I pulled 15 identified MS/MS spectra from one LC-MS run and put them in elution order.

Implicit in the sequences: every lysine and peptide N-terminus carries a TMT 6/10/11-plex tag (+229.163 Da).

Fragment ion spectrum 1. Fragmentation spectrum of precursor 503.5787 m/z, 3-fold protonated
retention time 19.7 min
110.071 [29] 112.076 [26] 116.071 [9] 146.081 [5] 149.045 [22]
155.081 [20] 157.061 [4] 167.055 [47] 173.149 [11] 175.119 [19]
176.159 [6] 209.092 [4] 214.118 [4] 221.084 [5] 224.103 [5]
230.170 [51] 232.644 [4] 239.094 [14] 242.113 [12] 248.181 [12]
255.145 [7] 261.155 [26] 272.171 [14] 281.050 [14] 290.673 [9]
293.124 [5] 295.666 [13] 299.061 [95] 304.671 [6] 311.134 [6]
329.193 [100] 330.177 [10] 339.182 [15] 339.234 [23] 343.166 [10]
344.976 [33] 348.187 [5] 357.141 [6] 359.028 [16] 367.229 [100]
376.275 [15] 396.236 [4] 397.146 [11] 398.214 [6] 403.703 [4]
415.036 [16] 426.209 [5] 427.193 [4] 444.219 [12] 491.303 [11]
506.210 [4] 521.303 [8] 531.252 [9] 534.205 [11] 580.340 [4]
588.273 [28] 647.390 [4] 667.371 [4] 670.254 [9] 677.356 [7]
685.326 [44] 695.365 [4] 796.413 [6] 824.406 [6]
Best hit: HPGSSEPGSDGPR (almost certain)
Backbone bonds with an ion: 12 of 12 | Residues whose order the peaks leave open: none
Fragment assignments: immonium H at 110.071 | int. PG at 155.081 | y1 at 175.119 | int. PGS-H2O at 224.103 | whole tag at 230.170 | b2++ at 232.644 | int. PGS at 242.113 | y2-NH3 at 255.145 | b3++ at 261.155 | y2 at 272.171 | b4-H2O++ at 295.666 | b4++ at 304.671 | y3 at 329.193 | b5-H2O++ at 339.182 | a1 at 339.234 | y7++ at 343.166 | b5++ at 348.187 | int. PGSD at 357.141 | b1 at 367.229 | b6-H2O++ at 403.703 | y4-H2O at 426.209 | y4-NH3 at 427.193 | y4 at 444.219 | b3 at 521.303 | y5 at 531.252 | y6 at 588.273 | a5 at 667.371 | b5-H2O at 677.356 | y7 at 685.326 | b5 at 695.365 | a6 at 796.413 | b6 at 824.406

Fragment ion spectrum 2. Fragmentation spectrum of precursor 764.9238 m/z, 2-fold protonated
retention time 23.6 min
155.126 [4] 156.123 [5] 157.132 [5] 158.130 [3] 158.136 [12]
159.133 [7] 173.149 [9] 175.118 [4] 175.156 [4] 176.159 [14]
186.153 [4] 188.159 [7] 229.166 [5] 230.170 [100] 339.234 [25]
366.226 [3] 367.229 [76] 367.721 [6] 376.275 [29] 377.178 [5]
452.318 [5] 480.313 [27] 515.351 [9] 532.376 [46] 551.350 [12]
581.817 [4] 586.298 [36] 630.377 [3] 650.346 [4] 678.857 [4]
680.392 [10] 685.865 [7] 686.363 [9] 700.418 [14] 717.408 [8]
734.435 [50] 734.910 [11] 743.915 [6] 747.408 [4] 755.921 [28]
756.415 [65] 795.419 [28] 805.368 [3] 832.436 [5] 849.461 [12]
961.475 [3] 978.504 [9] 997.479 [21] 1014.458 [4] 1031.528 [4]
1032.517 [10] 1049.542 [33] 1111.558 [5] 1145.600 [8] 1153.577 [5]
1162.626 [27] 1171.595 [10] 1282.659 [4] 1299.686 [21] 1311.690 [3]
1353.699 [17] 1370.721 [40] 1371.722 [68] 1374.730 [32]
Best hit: HIAEDSDRK (almost certain)
Backbone bonds with an ion: 7 of 8 | Residues whose order the peaks leave open: S6-D7
Fragment assignments: whole tag at 230.170 | a1 at 339.234 | b1 at 367.229 | y4++ at 367.721 | y1 at 376.275 | a2 at 452.318 | b2 at 480.313 | y2-NH3 at 515.351 | y2 at 532.376 | b3 at 551.350 | y8++ at 581.817 | y3-NH3 at 630.377 | b4 at 680.392 | y4-NH3 at 717.408 | y4 at 734.435 | precursor-H2O++ at 755.921 | precursor-NH3++ at 756.415 | b5 at 795.419 | y5-NH3 at 832.436 | y5 at 849.461 | y6-NH3 at 961.475 | y6 at 978.504 | b7 at 997.479 | y7-H2O at 1031.528 | y7-NH3 at 1032.517 | y7 at 1049.542 | y8-NH3 at 1145.600 | b8 at 1153.577 | y8 at 1162.626

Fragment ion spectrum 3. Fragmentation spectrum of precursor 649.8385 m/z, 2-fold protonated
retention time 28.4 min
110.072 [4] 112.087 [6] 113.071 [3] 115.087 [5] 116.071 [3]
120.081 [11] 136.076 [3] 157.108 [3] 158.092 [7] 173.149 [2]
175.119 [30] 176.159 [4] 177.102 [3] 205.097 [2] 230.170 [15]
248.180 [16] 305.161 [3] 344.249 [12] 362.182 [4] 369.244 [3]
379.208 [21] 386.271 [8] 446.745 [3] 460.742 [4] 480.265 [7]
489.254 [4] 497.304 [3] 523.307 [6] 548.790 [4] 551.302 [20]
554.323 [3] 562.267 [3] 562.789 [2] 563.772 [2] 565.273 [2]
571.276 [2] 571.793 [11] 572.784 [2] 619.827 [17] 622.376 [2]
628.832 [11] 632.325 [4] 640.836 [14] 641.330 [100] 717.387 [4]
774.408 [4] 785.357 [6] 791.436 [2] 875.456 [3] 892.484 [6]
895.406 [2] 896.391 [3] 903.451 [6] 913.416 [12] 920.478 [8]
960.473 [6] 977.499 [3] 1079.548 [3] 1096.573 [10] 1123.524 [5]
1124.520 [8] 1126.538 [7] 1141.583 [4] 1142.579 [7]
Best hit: RQGYGEGFR (almost certain)
Backbone bonds with an ion: 7 of 8 | Residues whose order the peaks leave open: G3-Y4
Fragment assignments: immonium R-NH3 at 112.087 | immonium F at 120.081 | immonium Y at 136.076 | y1-H2O at 157.108 | y1-NH3 at 158.092 | y1 at 175.119 | int. GF-CO at 177.102 | int. GF at 205.097 | whole tag at 230.170 | y2-NH3 at 305.161 | y3-NH3 at 362.182 | y3 at 379.208 | b1 at 386.271 | b6++ at 460.742 | b7++ at 489.254 | b2-NH3 at 497.304 | b3-NH3 at 554.323 | b8++ at 562.789 | y5 at 565.273 | precursor-H2O++ at 640.836 | precursor-NH3++ at 641.330 | b4-NH3 at 717.387 | b5-NH3 at 774.408 | y7 at 785.357 | b5 at 791.436 | a6 at 892.484 | y8-H2O at 895.406 | y8-NH3 at 896.391 | b6-NH3 at 903.451 | y8 at 913.416 | b6 at 920.478 | b7-NH3 at 960.473 | b7 at 977.499

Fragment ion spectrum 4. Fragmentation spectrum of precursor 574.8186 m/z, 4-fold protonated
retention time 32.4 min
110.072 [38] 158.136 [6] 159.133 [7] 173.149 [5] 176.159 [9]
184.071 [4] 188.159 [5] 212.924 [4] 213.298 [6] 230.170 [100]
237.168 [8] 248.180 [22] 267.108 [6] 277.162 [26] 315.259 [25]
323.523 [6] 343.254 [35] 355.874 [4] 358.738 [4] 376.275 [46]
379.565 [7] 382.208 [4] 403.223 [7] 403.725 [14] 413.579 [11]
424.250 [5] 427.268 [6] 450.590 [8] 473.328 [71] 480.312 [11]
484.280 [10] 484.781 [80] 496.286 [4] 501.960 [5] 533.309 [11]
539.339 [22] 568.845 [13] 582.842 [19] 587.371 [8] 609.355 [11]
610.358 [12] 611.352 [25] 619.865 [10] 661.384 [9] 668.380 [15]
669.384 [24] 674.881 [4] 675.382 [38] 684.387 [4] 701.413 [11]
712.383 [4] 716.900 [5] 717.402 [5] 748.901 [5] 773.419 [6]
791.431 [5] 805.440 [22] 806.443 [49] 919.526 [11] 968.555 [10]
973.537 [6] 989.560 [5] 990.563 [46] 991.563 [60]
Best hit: KEHDPVGQM(ox)VNNPK (almost certain)
Backbone bonds with an ion: 12 of 13 | Residues whose order the peaks leave open: K1-E2
Fragment assignments: immonium H at 110.072 | whole tag at 230.170 | y2++ at 237.168 | b4+++ at 323.523 | b5+++ at 355.874 | b2++ at 358.738 | y1 at 376.275 | int. PVGQ at 382.208 | b3++ at 427.268 | b8+++ at 450.590 | y2 at 473.328 | b4++ at 484.781 | b5++ at 533.309 | b6++ at 582.842 | y3 at 587.371 | b7++ at 611.352 | b8++ at 675.382 | y4-NH3 at 684.387 | y4 at 701.413 | b9++ at 748.901 | b4 at 968.555

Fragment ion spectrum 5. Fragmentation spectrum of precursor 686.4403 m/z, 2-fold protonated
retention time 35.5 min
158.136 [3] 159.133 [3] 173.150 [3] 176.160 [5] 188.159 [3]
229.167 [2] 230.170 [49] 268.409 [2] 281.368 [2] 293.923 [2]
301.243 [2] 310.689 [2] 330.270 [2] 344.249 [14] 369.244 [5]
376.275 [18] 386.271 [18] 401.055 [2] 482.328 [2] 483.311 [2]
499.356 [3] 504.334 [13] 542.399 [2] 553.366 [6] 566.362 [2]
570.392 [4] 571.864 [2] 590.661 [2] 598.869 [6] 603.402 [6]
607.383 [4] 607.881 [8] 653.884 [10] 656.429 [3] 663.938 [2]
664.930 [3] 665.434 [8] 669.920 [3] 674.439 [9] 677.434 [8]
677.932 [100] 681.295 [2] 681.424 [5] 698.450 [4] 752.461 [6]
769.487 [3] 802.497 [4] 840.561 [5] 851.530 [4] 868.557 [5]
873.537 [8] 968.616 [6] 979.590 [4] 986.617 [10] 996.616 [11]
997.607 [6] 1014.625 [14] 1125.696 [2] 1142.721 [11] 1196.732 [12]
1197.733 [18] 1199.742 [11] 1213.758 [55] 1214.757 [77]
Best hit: RIAQAVQK (almost certain)
Backbone bonds with an ion: 7 of 7 | Residues whose order the peaks leave open: none
Fragment assignments: whole tag at 230.170 | y1 at 376.275 | b1 at 386.271 | b2-NH3 at 482.328 | b2 at 499.356 | y2 at 504.334 | a3 at 542.399 | b3-NH3 at 553.366 | b3 at 570.392 | y3 at 603.402 | y4-H2O at 656.429 | y4 at 674.439 | precursor-H2O++ at 677.434 | precursor-NH3++ at 677.932 | b4-NH3 at 681.424 | b4 at 698.450 | b5-NH3 at 752.461 | b5 at 769.487 | y5 at 802.497 | a6 at 840.561 | b6-NH3 at 851.530 | b6 at 868.557 | y6 at 873.537 | a7 at 968.616 | b7-NH3 at 979.590 | y7 at 986.617 | b7 at 996.616

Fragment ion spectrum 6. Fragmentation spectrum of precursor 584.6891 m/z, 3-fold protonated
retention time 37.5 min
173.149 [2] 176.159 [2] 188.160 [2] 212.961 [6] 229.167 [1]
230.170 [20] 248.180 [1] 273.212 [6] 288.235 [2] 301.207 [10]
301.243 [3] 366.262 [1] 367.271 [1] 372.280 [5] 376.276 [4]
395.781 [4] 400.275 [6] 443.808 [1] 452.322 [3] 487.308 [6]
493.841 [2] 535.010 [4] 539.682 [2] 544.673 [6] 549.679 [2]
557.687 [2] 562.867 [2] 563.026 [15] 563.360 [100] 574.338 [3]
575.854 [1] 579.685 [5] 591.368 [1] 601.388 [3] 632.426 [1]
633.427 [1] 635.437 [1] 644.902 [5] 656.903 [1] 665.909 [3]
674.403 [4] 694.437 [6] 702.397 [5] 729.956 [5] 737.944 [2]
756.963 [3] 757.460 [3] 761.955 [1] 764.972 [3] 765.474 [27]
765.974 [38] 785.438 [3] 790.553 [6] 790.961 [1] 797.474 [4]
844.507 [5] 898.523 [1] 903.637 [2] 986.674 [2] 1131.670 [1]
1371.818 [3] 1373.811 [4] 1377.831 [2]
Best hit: AVSSQM(ox)IGKK (almost certain)
Backbone bonds with an ion: 9 of 9 | Residues whose order the peaks leave open: none
Fragment assignments: whole tag at 230.170 | a1 at 273.212 | b1 at 301.207 | y2++ at 367.271 | a2 at 372.280 | y1 at 376.276 | y3++ at 395.781 | b2 at 400.275 | y4-NH3++ at 443.808 | y4++ at 452.322 | b3 at 487.308 | precursor-CH4SO+++ at 563.360 | b4 at 574.338 | a5 at 674.403 | b5 at 702.397 | b6-CH4SO at 785.438 | y3 at 790.553 | b7-CH4SO at 898.523 | y4 at 903.637 | y5-CH4SO at 986.674

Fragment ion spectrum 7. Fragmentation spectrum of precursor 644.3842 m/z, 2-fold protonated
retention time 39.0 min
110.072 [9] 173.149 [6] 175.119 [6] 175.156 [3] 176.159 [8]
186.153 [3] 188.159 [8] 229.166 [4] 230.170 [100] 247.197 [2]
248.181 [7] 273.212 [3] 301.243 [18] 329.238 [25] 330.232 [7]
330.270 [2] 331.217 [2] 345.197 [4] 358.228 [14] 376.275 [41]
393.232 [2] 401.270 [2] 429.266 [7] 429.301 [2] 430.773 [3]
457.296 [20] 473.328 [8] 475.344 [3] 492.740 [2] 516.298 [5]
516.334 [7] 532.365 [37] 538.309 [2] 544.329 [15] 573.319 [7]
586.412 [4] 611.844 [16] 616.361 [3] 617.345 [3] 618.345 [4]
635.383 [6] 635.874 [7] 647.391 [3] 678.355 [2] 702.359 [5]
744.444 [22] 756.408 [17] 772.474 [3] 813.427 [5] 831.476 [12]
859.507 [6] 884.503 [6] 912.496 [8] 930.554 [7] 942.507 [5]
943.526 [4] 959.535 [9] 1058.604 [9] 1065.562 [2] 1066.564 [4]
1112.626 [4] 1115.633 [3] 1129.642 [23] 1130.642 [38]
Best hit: VQSPDGVK (almost certain)
Backbone bonds with an ion: 7 of 7 | Residues whose order the peaks leave open: none
Fragment assignments: whole tag at 230.170 | a1 at 301.243 | b1 at 329.238 | y1 at 376.275 | a2 at 429.301 | b2 at 457.296 | y2 at 475.344 | a3 at 516.334 | y3 at 532.365 | b3 at 544.329 | precursor-H2O++ at 635.383 | precursor-NH3++ at 635.874 | y4 at 647.391 | y5 at 744.444 | b5 at 756.408 | b6 at 813.427 | y6 at 831.476 | a7 at 884.503 | b7 at 912.496 | y7-NH3 at 942.507 | y7 at 959.535

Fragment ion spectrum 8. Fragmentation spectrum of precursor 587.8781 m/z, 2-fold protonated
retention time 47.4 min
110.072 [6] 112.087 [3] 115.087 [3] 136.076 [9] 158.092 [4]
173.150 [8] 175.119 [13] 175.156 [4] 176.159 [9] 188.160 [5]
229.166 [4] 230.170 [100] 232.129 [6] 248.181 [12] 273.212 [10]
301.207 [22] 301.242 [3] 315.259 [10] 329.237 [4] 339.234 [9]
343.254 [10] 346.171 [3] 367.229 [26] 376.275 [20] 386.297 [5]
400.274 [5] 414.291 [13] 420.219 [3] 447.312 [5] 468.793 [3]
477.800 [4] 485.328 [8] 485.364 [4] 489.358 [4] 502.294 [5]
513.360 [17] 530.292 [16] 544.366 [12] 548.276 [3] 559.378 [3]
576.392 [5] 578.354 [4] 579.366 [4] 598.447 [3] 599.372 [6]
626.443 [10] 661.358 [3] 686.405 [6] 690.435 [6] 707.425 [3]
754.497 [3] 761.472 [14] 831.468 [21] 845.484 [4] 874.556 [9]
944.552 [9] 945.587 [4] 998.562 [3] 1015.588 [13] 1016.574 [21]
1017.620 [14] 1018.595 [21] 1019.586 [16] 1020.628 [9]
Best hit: AIANSLK (almost certain)
Backbone bonds with an ion: 6 of 6 | Residues whose order the peaks leave open: none
Fragment assignments: whole tag at 230.170 | a1 at 273.212 | b1 at 301.207 | y1 at 376.275 | a2 at 386.297 | b2 at 414.291 | b3 at 485.328 | y2 at 489.358 | y3 at 576.392 | precursor-NH3++ at 579.366 | b4 at 599.372 | b5 at 686.405 | y4 at 690.435 | y5 at 761.472 | y6 at 874.556

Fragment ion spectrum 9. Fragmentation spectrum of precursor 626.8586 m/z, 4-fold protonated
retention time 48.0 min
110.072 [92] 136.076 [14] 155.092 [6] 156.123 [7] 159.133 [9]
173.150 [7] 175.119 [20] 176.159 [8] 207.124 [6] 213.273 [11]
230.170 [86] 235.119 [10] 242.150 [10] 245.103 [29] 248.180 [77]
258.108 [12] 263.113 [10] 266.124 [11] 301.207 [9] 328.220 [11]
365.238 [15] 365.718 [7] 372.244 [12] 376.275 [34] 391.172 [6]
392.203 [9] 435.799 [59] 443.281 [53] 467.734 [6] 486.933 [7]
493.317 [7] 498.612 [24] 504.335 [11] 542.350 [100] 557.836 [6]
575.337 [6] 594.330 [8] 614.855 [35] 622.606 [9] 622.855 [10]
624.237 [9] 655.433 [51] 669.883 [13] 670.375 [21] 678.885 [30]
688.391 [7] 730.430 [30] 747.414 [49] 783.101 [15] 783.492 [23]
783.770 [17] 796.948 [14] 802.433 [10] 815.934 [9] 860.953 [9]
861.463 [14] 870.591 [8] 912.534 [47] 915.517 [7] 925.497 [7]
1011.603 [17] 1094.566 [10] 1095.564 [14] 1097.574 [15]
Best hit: AAAVLQEVHQNEDHKK (almost certain)
Backbone bonds with an ion: 14 of 15 | Residues whose order the peaks leave open: H14-K15
Fragment assignments: immonium H at 110.072 | whole tag at 230.170 | int. LQ at 242.150 | int. QE at 258.108 | int. HQ at 266.124 | b1 at 301.207 | b2 at 372.244 | y1 at 376.275 | y3++ at 435.799 | b3 at 443.281 | y4++ at 493.317 | y8+++ at 498.612 | b4 at 542.350 | y5++ at 557.836 | y6++ at 614.855 | precursor-NH3++++ at 622.606 | precursor-NH3++++ 13C at 622.855 | b5 at 655.433 | y7-H2O++ at 669.883 | y7-NH3++ at 670.375 | y7++ at 678.885 | y8++ at 747.414 | b6 at 783.492 | y9++ at 796.948 | y10++ at 861.463 | y3 at 870.591 | b7 at 912.534 | y11++ at 925.497 | b8 at 1011.603

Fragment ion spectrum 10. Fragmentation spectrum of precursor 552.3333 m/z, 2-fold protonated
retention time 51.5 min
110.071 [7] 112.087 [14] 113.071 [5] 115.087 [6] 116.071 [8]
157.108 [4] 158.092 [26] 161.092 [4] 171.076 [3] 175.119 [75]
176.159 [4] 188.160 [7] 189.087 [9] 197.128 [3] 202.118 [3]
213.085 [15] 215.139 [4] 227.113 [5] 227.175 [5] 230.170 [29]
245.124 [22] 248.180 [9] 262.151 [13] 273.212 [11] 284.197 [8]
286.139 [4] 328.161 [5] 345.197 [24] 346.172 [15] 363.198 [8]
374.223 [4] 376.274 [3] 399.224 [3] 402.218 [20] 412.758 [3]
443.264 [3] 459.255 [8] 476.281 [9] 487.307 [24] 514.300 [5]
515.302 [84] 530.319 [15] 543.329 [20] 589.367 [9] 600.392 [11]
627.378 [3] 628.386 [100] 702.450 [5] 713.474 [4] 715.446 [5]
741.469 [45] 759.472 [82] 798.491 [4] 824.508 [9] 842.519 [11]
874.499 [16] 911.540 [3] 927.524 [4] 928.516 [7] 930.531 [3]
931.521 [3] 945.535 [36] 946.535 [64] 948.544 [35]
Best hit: DGLILTSR (almost certain)
Backbone bonds with an ion: 7 of 7 | Residues whose order the peaks leave open: none
Fragment assignments: immonium R-NH3 at 112.087 | y1-H2O at 157.108 | y1-NH3 at 158.092 | int. TS-CO at 161.092 | int. TS-H2O at 171.076 | y1 at 175.119 | int. TS at 189.087 | int. LT-H2O at 197.128 | int. LT at 215.139 | int. LI at 227.175 | whole tag at 230.170 | y2-NH3 at 245.124 | y2 at 262.151 | int. GLI at 284.197 | b1 at 345.197 | y3-NH3 at 346.172 | y3 at 363.198 | a2 at 374.223 | b2 at 402.218 | y4-NH3 at 459.255 | y4 at 476.281 | a3 at 487.307 | b3 at 515.302 | precursor-H2O++ at 543.329 | y5 at 589.367 | a4 at 600.392 | b4 at 628.386 | y6 at 702.450 | a5 at 713.474 | b5 at 741.469 | y7 at 759.472 | b6-H2O at 824.508 | b6 at 842.519 | b7-H2O at 911.540

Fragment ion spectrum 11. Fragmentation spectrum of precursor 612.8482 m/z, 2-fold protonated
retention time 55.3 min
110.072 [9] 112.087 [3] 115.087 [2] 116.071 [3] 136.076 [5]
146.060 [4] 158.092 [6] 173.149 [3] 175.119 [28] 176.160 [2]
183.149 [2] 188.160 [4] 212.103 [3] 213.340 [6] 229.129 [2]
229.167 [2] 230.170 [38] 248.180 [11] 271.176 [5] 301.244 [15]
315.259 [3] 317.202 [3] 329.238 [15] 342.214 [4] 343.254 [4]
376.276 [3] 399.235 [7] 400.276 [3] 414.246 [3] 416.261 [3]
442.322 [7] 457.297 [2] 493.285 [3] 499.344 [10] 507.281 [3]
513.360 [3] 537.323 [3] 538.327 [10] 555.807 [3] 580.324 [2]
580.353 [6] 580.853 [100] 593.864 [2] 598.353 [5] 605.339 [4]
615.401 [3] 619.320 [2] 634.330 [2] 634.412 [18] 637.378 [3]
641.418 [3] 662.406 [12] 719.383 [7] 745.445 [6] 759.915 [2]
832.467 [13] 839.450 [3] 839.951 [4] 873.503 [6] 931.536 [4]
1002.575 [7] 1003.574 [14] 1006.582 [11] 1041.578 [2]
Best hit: VLGYM(ox)QLR (almost certain)
Backbone bonds with an ion: 6 of 7 | Residues whose order the peaks leave open: Q6-L7
Fragment assignments: immonium R-NH3 at 112.087 | immonium Y at 136.076 | y1-NH3 at 158.092 | y1 at 175.119 | whole tag at 230.170 | y2-NH3 at 271.176 | a1 at 301.244 | b1 at 329.238 | y3-NH3 at 399.235 | y3 at 416.261 | b2 at 442.322 | b3 at 499.344 | precursor-CH4SO++ at 580.853 | a4 at 634.412 | b4 at 662.406 | y6-CH4SO at 719.383 | b5-CH4SO at 745.445 | y7-CH4SO at 832.467 | b6-CH4SO at 873.503

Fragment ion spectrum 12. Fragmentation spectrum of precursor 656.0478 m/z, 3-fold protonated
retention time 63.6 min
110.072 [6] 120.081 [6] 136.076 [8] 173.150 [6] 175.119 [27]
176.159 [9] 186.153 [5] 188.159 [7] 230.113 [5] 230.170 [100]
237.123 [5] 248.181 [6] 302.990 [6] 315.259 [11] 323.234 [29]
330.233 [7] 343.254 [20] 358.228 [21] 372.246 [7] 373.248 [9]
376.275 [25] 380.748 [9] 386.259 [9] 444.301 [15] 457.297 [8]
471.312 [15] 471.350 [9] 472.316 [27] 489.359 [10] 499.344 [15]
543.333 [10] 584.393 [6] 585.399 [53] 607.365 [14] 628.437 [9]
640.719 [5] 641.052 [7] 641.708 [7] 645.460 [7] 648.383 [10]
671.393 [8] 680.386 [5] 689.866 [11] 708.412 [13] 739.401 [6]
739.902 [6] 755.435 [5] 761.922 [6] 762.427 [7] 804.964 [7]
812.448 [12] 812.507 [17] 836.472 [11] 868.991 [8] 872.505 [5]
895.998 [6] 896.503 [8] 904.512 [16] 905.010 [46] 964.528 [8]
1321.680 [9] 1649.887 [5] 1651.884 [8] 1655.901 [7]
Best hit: LTYTQQLEDLKR (almost certain)
Backbone bonds with an ion: 9 of 11 | Residues whose order the peaks leave open: L7-E8, L10-K11
Fragment assignments: immonium Y at 136.076 | y1 at 175.119 | whole tag at 230.170 | a1 at 315.259 | y3++ at 323.234 | b1 at 343.254 | y4++ at 380.748 | b2 at 444.301 | b3 at 607.365 | y3-NH3 at 628.437 | y3 at 645.460 | y9-H2O++ at 671.393 | y9++ at 680.386 | b4 at 708.412 | y10++ at 761.922 | y10++ 13C at 762.427 | y11++ at 812.448 | b5 at 836.472 | y5-NH3 at 872.505 | b6 at 964.528 | b9 at 1321.680

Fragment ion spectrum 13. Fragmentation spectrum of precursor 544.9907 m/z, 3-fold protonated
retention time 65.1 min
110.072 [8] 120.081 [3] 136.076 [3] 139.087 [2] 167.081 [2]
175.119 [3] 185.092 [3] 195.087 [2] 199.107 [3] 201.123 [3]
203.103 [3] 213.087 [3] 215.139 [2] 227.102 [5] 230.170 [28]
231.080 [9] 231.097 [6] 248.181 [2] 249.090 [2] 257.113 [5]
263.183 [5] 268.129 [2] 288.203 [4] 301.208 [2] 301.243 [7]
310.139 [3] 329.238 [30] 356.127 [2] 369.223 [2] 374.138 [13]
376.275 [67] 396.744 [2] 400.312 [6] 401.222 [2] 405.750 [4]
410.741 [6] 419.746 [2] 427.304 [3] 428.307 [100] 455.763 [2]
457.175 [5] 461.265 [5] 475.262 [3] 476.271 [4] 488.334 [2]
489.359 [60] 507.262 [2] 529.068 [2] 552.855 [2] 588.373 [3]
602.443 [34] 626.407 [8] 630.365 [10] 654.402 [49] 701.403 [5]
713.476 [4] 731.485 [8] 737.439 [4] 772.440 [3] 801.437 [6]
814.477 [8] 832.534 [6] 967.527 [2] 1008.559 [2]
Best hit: VVPEM(ox)TELLK (almost certain)
Backbone bonds with an ion: 8 of 9 | Residues whose order the peaks leave open: P3-E4
Fragment assignments: int. PE-CO at 199.107 | int. TE-CO at 203.103 | int. TE-H2O at 213.087 | int. PE at 227.102 | whole tag at 230.170 | int. M(ox)T-H2O at 231.080 | int. TE at 231.097 | int. M(ox)T at 249.090 | a1 at 301.243 | b1 at 329.238 | int. PEM(ox)-H2O at 356.127 | int. PEM(ox) at 374.138 | y1 at 376.275 | a2 at 400.312 | b2 at 428.307 | y2 at 489.359 | y3 at 602.443 | a4 at 626.407 | b4 at 654.402 | y4-H2O at 713.476 | y4 at 731.485 | b5-CH4SO at 737.439 | b5 at 801.437 | y5 at 832.534 | b7-CH4SO at 967.527

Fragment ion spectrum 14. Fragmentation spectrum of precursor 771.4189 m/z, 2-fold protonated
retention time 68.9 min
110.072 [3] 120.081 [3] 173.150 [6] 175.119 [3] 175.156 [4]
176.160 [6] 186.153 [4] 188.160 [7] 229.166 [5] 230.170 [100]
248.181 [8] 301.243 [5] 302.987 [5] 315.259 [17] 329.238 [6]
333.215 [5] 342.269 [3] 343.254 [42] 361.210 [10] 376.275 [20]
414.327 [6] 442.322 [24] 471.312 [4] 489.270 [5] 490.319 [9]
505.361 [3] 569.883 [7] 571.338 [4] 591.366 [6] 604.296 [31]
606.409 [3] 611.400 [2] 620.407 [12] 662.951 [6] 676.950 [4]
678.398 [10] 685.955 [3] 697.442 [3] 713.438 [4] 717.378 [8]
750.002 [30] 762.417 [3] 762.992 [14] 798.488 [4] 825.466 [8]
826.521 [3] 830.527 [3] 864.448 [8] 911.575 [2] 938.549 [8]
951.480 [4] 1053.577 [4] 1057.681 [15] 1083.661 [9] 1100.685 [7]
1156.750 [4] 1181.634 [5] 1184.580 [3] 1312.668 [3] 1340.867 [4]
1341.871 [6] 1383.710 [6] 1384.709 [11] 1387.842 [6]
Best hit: MQDLFSTNK (almost certain)
Backbone bonds with an ion: 8 of 8 | Residues whose order the peaks leave open: none
Fragment assignments: immonium F at 120.081 | whole tag at 230.170 | a1 at 333.215 | b1 at 361.210 | y1 at 376.275 | b2 at 489.270 | y2 at 490.319 | y3 at 591.366 | b3 at 604.296 | y4 at 678.398 | b4 at 717.378 | precursor-H2O++ at 762.417 | y5 at 825.466 | b5 at 864.448 | y6 at 938.549 | b6 at 951.480 | y7 at 1053.577 | y8 at 1181.634

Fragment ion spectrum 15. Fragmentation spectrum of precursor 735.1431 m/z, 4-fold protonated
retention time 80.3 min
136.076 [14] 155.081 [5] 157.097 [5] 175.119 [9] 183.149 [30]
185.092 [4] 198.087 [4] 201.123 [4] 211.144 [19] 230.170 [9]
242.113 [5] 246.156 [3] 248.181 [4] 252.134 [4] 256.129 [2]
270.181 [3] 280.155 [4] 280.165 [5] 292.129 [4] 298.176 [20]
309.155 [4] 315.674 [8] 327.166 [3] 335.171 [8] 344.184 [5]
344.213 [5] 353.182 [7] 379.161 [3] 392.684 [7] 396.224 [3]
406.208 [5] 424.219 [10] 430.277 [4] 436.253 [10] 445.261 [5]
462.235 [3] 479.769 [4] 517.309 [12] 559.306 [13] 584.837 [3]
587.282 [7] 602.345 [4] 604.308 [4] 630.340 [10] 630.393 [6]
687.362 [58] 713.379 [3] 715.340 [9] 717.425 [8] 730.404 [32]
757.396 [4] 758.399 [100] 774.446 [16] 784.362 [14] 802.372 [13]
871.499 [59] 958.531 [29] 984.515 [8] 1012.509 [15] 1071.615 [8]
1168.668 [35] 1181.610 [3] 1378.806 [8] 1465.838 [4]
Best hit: NTNAGAPPGTAYQSPLPLSPGSLSALAR (almost certain)
Backbone bonds with an ion: 20 of 27 | Residues whose order the peaks leave open: P7-A11, Y12-Q13, P15-L16, A25-L26
Fragment assignments: immonium Y at 136.076 | int. PG at 155.081 | int. SP-CO at 157.097 | y1 at 175.119 | int. PL-CO at 183.149 | int. SP at 185.092 | int. LS at 201.123 | int. PL at 211.144 | whole tag at 230.170 | int. SPG at 242.113 | y2 at 246.156 | int. PPG at 252.134 | int. PGT at 256.129 | int. SPL-H2O at 280.165 | int. YQ at 292.129 | int. SPL at 298.176 | int. PGTA at 327.166 | b1 at 344.213 | int. PPGT at 353.182 | int. YQS at 379.161 | int. PPGTA at 424.219 | y4 at 430.277 | y9++ at 436.253 | b2 at 445.261 | y10++ at 479.769 | y5 at 517.309 | b3 at 559.306 | y12++ at 584.837 | int. PPGTAY at 587.282 | a4 at 602.345 | b4 at 630.340 | y6 at 630.393 | b5 at 687.362 | y7 at 717.425 | a6 at 730.404 | b6 at 758.399 | y8 at 774.446 | y9 at 871.499 | y10 at 958.531 | y11 at 1071.615 | y12 at 1168.668 | b11 at 1181.610 | y14 at 1378.806 | y15 at 1465.838

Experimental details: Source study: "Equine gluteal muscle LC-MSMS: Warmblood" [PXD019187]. The sample derives from Equus caballus. The study asks which molecular changes drive myofibrillar myopathy (MFM) in Warmblood horses. Gluteus medius biopsies from 5 MFM and 4 control Warmblood horses were profiled by TMT10 quantitative proteomics alongside a separate mRNA-seq dataset. Recorded for this sample: strain: Warmblood; material: gluteus medius muscle; mixed groups: myofibrillar myopathy and control horses in one TMT10 set; extract: RIPA buffer protein extract, tryptic peptides. Digested with trypsin. Spectra were acquired on Q Exactive HF.